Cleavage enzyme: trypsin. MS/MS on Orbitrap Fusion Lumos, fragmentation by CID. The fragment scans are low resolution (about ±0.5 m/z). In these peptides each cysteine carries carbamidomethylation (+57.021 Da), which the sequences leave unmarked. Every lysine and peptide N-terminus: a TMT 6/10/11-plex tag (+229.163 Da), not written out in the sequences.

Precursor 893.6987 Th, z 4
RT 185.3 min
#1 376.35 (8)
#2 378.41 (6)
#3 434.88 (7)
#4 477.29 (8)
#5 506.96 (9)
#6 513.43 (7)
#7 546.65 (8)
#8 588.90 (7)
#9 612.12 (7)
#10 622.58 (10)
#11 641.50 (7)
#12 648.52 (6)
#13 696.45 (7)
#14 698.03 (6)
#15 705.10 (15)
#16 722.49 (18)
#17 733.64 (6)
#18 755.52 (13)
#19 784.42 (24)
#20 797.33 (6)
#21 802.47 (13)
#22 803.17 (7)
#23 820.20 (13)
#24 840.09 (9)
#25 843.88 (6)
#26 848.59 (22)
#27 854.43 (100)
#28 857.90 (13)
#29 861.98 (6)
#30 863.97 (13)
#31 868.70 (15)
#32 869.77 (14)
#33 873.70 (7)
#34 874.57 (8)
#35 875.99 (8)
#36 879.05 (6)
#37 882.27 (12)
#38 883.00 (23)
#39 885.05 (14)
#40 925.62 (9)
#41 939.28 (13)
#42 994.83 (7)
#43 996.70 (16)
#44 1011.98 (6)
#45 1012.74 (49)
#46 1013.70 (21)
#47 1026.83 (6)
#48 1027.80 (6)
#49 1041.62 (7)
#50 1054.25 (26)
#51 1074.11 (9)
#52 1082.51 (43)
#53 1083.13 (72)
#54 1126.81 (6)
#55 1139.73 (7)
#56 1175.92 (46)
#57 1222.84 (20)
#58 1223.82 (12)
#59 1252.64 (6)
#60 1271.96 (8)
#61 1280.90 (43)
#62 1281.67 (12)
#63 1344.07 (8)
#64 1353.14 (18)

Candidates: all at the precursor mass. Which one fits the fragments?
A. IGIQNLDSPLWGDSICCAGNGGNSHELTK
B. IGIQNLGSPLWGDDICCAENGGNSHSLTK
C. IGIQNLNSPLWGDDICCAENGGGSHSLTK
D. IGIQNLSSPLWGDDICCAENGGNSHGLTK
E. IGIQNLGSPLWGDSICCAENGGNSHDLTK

(B)

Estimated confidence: almost certain
Peak assignments: 854.43: y21^3, 1012.74: b8, 1175.92: y19^2, 1082.51: y18^2, 1280.90: y21^2, 1054.25: y17^2, 784.42: y19^3, 848.59: b14^2, 1013.70: b8 iso1, 1222.84: b10, 722.49: y12^2 or y18^3, 996.70: y16^2, 868.70: b6, 755.52: b5, 939.28: y15^2, 802.47: y13^2, 1223.82: b10 iso1, 622.58: y10^2, 506.96: b8^2, 925.62: b7, 376.35: y1, 477.29: y2, 588.90: y14^3, 641.50: b4, 513.43: b3, 994.83: b8-H2O